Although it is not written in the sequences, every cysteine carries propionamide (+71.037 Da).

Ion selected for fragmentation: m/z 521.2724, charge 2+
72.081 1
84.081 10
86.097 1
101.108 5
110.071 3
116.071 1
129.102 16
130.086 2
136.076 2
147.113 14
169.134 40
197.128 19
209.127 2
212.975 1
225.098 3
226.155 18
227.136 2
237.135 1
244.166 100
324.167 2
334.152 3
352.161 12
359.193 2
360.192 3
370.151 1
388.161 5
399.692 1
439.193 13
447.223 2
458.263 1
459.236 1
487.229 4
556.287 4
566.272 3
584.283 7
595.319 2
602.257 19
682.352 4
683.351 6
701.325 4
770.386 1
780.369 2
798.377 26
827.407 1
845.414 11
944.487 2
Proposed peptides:
1. PVYSHVDPK (99%)
Modified residues: none
Monoisotopic mass: 1040.5291 Da
Precursor mass error: +1.1 ppm
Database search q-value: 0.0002
Protein: Glycine N-acyltransferase (GLYAT, Q2KIR7)
Protein positions: 259-267
Taxon: Bos taurus
Observed mass: 1040.530 Da
Cleavage: one end was not made by the enzyme
Identified fragments:
V immonium: 72.08
K-NH3 immonium: 84.08
K immonium: 101.11
H immonium: 110.07
y1-H2O: 129.10
y1-NH3: 130.09
Y immonium: 136.08
y1: 147.11
a2: 169.13
b2: 197.13
internal SH: 225.10
y2-H2O: 226.16
internal HV: 237.14
y2: 244.17
internal SHV: 324.17
internal HVD: 352.16
y3: 359.19
b3: 360.19
internal YSH-H2O: 370.15
internal YSH: 388.16
b7 2+: 399.69
internal SHVD: 439.19
b4: 447.22
y4: 458.26
internal VYSH: 487.23
a5: 556.29
b5-H2O: 566.27
b5: 584.28
y5: 595.32
y6: 682.35
b6: 683.35
a7: 770.39
b7-H2O: 780.37
b7: 798.38
y7-H2O: 827.41
y7: 845.41
y8: 944.49

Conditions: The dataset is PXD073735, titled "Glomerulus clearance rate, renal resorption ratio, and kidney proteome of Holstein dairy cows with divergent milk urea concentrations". The sample was prepared from Bos taurus. Digested with trypsin. Instrument = Q Exactive HF.